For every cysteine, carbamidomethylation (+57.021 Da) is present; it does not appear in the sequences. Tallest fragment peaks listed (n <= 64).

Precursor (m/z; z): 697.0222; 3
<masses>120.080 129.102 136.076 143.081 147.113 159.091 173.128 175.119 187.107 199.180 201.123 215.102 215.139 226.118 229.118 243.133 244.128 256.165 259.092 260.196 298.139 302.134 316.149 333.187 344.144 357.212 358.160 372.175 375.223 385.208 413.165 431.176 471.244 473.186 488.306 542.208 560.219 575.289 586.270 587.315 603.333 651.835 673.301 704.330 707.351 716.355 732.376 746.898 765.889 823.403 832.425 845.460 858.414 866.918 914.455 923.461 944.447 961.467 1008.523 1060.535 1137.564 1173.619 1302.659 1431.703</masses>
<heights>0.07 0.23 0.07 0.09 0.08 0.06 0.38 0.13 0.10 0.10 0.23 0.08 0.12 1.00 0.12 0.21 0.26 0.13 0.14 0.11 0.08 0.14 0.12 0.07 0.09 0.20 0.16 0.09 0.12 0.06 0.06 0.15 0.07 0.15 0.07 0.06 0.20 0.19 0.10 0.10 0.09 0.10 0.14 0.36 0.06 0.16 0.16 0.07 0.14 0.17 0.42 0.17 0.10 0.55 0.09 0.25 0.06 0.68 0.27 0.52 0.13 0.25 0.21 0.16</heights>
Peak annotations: y1+ +R 175.119, y3+ +AS 333.187, y5+ +NQ 575.289, y6+ +E 704.330, y7+ +K 832.425, y8+ +E 961.467, y9+ +V 1060.535, y10+ +L 1173.619, y10++ 587.315, y11+ +E 1302.659, y11++ 651.835, y12+ +E 1431.703, y12++ 716.355, y13++ +V 765.889, y14++ +D 823.403, y15++ +S 866.918, y16++ +L 923.461, b2+ +(+43.01)-SL 244.128, b3+ +L 357.212, b16++ 914.455, y8-NH3+ 944.447, y12-H2O++ 707.351, y15-NH3++ 858.414, b2-H2O+ 226.118, internal LS-CO 173.128, internal DV-CO 187.107, internal LS 201.123, internal DV 215.102, internal EL-CO 215.139, internal VE 229.118, internal EL 243.133, internal EE 259.092, internal LSD-H2O 298.139, internal SDV 302.134, internal LSD 316.149, internal DVE 344.144, internal VEE 358.160, internal EEL 372.175, internal SDVE 431.176, internal VEEL 471.244, internal DVEE 473.186
Suggested sequence: (+43.01)-SLLSDVEELVEKENQASR
Probability correct: 99%
Runners-up: nothing close
Chemical formula: C86H145N25O35 | Calculated monoisotopic mass: 2088.0335 Da | Precursor error: +5.4 ppm | Bonds covered: 15 of 17 | Protein match: Laminin subunit alpha-4 (LAMA4, Q16363) | Organism: Homo sapiens | Neutral mass: 2088.045 Da

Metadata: In terms of species, the sample is from Homo sapiens. Sample details: clinical group: histologically normal; time: fetal; material: testis; extract: basic reversed-phase peptide fractionation; method: basic reversed-phase fractionation, LTQ Orbitrap Elite; fraction: 21. Proteolysis was carried out with trypsin. How were the ions fragmented? By HCD.